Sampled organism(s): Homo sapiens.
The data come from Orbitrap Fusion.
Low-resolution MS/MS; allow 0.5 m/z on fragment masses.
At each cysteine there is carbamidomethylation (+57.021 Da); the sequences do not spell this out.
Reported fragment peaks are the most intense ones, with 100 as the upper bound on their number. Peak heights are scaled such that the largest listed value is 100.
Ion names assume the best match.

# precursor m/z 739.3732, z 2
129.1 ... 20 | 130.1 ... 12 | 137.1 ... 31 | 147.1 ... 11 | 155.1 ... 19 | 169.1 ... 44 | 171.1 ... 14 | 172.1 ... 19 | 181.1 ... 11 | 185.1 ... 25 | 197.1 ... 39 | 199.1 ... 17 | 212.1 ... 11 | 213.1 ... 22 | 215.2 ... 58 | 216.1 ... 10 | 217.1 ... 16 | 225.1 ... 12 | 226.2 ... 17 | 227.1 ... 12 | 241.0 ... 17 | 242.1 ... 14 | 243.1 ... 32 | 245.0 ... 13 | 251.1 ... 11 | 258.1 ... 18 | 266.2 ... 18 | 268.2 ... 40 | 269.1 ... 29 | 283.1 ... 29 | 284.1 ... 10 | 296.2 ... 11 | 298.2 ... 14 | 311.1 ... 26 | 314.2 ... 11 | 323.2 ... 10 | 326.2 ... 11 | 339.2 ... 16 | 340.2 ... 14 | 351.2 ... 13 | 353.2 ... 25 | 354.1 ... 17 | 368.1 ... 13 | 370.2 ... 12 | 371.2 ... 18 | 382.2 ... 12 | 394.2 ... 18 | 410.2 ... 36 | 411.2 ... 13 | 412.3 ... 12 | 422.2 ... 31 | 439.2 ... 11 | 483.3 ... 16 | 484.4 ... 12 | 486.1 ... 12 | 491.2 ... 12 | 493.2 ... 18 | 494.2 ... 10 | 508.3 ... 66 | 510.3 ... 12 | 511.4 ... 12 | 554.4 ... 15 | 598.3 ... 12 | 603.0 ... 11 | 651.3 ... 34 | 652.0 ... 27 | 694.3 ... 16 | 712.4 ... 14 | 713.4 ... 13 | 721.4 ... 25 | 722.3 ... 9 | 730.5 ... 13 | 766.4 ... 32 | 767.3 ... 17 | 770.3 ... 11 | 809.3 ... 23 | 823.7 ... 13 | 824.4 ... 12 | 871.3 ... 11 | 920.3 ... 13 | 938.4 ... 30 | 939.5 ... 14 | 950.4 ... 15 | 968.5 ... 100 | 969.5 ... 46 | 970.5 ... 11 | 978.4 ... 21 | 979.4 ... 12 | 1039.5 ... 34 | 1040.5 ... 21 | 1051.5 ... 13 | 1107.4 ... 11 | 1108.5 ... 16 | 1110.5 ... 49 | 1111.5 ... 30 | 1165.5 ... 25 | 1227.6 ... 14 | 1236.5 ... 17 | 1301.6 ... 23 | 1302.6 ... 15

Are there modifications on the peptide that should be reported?
Modified: yes (a heavy SILAC label on K15).

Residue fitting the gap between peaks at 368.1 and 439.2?
The step is 71.1; alanine (A) has residue mass 71.0 and matches it.

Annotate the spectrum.
155.1,y1
370.2,y3
483.3,y4
598.3,y5
770.3,y7
871.3,y8
968.5,y9
1039.5,y10
1110.5,y11
172.1,b2
368.1,b4
439.2,b5
510.3,b6
1108.5,b12
1236.5,b13
137.1,y1-H2O
225.1,y2-NH3
353.2,y3-NH3
251.1,b3-H2O
351.2,b4-NH3
422.2,b5-NH3
493.2,b6-NH3
978.4,b11-NH3
241.0,a3
730.5,parent-H2O²⁺
969.5,y9 M+1
979.4,b11-NH3 M+1
1040.5,y10 M+1
1111.5,y11 M+1

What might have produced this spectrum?
GNPVAAPTGDDLQSK(+8.01), very strong